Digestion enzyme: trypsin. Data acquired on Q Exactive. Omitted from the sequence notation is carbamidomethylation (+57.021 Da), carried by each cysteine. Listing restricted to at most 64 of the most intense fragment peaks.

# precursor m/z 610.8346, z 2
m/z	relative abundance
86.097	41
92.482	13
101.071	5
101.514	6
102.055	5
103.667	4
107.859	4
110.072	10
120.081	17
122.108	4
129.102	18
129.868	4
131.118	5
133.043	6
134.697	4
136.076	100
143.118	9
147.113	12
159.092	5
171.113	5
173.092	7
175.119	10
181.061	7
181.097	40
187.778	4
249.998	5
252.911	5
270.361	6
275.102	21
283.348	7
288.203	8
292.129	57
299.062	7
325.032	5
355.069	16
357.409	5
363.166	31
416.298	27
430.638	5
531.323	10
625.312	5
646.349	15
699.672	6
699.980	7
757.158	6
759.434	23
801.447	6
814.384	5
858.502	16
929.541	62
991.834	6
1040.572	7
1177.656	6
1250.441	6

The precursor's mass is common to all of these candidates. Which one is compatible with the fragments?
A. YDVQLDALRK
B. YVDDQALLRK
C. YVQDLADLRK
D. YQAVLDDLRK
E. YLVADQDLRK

D, sequence YQAVLDDLRK. The counts of b and y ions that match are 2 for A, 2 for B, 3 for C, 9 for D and 3 for E.

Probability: 99%
What each peak is: 86.097 = imm. L/I, 101.071 = imm. Q, 129.102 = y(1)-H2O, 136.076 = imm. Y, 143.118 = int AV-CO, 147.113 = y(1), 171.113 = int AV, 275.102 = b(2)-NH3, 292.129 = b(2), 363.166 = b(3), 416.298 = y(3), 531.323 = y(4), 646.349 = y(5), 759.434 = y(6), 858.502 = y(7), 929.541 = y(8), 1040.572 = y(9)-NH3